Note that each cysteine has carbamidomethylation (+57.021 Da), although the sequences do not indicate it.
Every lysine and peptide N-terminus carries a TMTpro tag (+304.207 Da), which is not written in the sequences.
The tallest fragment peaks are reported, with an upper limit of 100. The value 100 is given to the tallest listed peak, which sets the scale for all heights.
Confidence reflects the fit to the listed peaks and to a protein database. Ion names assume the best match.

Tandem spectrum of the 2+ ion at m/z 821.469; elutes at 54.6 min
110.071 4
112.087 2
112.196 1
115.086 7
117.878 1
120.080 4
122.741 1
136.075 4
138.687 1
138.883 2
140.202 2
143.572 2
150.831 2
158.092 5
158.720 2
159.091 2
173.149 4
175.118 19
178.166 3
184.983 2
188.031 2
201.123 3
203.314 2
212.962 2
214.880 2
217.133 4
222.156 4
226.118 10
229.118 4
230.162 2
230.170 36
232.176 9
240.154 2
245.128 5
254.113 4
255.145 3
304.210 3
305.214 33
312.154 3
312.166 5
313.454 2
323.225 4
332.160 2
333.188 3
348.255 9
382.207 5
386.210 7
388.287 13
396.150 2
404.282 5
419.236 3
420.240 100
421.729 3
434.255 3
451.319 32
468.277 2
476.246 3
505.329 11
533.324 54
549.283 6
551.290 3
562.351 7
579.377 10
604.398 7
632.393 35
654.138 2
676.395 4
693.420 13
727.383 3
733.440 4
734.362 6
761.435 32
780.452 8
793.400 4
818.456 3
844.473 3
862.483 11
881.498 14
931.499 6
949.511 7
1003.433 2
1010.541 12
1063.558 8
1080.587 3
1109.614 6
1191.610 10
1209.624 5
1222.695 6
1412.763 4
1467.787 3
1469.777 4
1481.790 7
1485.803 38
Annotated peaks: 451.319 -> y1 +K, 579.377 -> y2 +Q, 693.420 -> y3 +N, 780.452 -> y4 +S, 881.498 -> y5 +T, 1010.541 -> y6 +E, 1109.614 -> y7 +V, 1222.695 -> y8 +I, 420.240 -> b1 +D, 533.324 -> b2 +I, 632.393 -> b3 +V, 761.435 -> b4 +E, 862.483 -> b5 +T, 949.511 -> b6 +S, 1063.558 -> b7 +N, 1191.610 -> b8 +Q, 562.351 -> y2-NH3, 676.395 -> y3-NH3, 844.473 -> b5-H2O, 931.499 -> b6-H2O, 505.329 -> a2, 604.398 -> a3, 733.440 -> a4, 201.123 -> internal VE-CO, 229.118 -> internal VE, 305.214 -> intact tag
Assignment: DIVETSNQK, probability 0.99
Chemical formula: C58[13C]14H122N14[15N]4O24 | Calculated mass: 1640.9230 Da | Share of listed intensity explained: 57%

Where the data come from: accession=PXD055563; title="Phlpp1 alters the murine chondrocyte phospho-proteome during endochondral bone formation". Sample origin: Mus musculus. Conditions of this sample: material: chondrocytes; extract: total protein (unenriched); fraction: 10. Proteolytic enzyme: trypsin. These spectra were measured on Orbitrap Fusion Lumos.